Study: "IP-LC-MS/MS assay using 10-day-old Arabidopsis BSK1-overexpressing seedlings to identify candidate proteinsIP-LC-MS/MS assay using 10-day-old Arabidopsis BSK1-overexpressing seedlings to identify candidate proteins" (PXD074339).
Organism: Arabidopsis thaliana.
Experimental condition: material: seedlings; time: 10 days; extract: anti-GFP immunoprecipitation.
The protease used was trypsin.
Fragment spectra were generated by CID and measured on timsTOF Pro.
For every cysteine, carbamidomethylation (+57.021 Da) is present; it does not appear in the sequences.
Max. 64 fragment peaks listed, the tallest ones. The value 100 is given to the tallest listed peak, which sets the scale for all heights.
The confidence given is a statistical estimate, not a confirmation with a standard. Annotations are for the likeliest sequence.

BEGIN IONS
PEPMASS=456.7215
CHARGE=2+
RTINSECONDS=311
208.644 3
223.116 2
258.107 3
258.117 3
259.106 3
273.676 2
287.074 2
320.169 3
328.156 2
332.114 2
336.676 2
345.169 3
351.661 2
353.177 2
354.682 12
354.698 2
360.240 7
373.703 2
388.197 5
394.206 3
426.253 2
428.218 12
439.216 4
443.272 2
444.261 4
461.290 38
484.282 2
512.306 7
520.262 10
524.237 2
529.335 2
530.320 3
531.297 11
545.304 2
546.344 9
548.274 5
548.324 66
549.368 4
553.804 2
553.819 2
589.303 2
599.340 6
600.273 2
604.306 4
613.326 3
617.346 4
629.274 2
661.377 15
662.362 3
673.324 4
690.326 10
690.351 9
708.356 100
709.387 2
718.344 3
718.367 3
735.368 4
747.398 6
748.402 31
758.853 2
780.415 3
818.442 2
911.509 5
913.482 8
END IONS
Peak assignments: 360.24 y3, 461.29 y4, 548.32 y5, 708.36 y6, 354.68 y6++, 428.22 y7++, 444.26 y4-NH3, 531.30 y5-NH3, 690.35 y6-H2O
Best match: GFCSTGKR
How sure: 0.99
Elemental formula: C37H61N13O12S
Calculated monoisotopic mass: 911.4283 Da
Error: +0.1 ppm
Explained intensity: 53%
Bond coverage: 5 of 7
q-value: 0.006